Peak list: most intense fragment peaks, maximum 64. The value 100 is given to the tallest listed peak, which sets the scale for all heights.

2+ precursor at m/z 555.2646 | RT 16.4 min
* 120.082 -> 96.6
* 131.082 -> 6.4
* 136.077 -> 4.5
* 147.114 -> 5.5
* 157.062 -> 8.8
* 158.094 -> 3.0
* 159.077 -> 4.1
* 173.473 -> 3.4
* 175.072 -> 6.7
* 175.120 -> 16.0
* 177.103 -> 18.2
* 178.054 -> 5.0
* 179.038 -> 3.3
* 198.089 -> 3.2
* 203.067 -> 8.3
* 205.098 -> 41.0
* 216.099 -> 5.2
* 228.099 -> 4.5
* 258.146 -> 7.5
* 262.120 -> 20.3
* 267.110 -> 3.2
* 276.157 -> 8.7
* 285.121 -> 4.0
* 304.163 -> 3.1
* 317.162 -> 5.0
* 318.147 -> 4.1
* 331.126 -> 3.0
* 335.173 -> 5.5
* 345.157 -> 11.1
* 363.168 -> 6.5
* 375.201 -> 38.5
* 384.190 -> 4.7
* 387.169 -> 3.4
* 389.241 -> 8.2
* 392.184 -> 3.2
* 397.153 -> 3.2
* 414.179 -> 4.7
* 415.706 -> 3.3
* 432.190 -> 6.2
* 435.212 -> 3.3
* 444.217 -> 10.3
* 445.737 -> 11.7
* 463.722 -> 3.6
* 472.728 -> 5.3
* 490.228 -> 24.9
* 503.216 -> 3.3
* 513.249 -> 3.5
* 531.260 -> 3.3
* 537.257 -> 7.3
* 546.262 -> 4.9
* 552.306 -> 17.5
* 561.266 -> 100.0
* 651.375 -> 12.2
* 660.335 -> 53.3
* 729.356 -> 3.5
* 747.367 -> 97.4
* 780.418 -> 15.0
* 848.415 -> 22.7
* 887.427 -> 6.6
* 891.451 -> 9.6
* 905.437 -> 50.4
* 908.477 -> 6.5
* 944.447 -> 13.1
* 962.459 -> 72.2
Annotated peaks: y1 +R (175.120), y2 +E (304.163), y3 +A (375.201), y4 +D (490.228), y5 +A (561.266), y6 +V (660.335), y7 +S (747.367), y8 +T (848.415), y9 +G (905.437), y10 +G (962.459), b2 +FG (205.098), b3 +G (262.120), b4 +T (363.168), y1-NH3 (158.094), y7-H2O (729.356), y8-H2O++ (415.706), y9-H2O (887.427), y9-H2O++ (444.217), y10-H2O (944.447), y10-H2O++ (472.728), b4-H2O (345.157), b5-H2O (432.190), b6-H2O (531.260), a2 (177.103), a4 (335.173), parent-H2O++ (546.262), internal GT-CO (131.082), internal GT (159.077), internal GGT-H2O (198.089), internal GGT (216.099), internal SVA (258.146), immonium F (120.082)
Interpretation: FGGTSVADAER
Reliability: 0.99
Molecular formula: C46H72N14O18
Monoisotopic mass: 1108.5149 Da
Precursor mass error: -0.2 ppm
Share of listed intensity explained: 79%
Cleavages seen: 10 of 10
Taxon: Kuenenia stuttgartiensis
Stretches of unproven order: none

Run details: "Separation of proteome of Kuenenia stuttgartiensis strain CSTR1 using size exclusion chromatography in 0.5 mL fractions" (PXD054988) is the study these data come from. Species sampled: Candidatus Kuenenia stuttgartensis. Sample details: run type: fraction series; strain: CSTR1; material: cell extract; extract: size exclusion fraction F18 (0.5 mL); fraction: F18. Protease for the digest: trypsin. Measured on Orbitrap Fusion (HCD).